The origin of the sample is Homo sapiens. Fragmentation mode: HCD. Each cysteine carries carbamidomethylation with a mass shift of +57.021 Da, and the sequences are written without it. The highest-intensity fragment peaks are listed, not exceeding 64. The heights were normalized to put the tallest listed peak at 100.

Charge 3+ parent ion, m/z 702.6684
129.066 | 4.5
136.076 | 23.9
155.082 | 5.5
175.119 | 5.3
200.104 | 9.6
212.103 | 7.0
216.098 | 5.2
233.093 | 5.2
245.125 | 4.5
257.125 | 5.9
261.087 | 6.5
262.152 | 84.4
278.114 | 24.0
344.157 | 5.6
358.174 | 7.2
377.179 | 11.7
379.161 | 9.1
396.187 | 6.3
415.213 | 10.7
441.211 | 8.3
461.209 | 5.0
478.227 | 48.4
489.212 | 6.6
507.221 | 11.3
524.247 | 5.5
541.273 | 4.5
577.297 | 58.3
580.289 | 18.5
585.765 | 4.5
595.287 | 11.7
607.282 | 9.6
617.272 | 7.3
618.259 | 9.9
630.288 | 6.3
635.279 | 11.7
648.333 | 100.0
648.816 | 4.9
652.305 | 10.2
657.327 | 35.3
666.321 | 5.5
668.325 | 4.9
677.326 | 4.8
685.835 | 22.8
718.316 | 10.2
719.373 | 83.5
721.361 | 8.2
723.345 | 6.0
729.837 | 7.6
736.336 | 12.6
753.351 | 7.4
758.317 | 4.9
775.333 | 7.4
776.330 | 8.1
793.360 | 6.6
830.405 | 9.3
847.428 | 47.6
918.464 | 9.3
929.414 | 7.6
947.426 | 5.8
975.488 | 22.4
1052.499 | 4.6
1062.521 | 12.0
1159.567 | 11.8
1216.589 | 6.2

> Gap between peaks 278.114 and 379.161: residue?
The step is 101.047; threonine (T) has residue mass 101.048 and matches it.

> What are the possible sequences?
YNTGAQTGPGPSGAQAAVTDSR - very strong, 99%

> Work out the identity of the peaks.
129.07 int(GA); 136.08 imm. Y; 155.08 int(GP); 175.12 y1; 200.10 int(AQ); 212.10 int(GPG); 216.10 int(NT); 245.13 y2-17; 257.13 int(GAQ); 261.09 b2-17; 262.15 y2; 278.11 b2; 344.16 int(NTGA); 358.17 int(TGAQ); 377.18 y3; 379.16 b3; 396.19 int(PGPSG); 415.21 y8-18^2; 441.21 int(PSGAQ); 478.23 y4; 489.21 b5-18; 507.22 b5; 577.30 y5; 580.29 y12^2; 607.28 a6; 617.27 b6-18; 618.26 b6-17; 635.28 b6; 648.33 y6; 648.82 y14-17^2; 657.33 y14^2; 677.33 y15-17^2; 685.84 y15^2; 718.32 b7-18; 719.37 y7; 775.33 b8-18; 776.33 b8-17; 830.41 y8-17; 847.43 y8; 918.46 y9; 929.41 b10-18; 947.43 b10; 975.49 y10; 1062.52 y11; 1159.57 y12; 1216.59 y13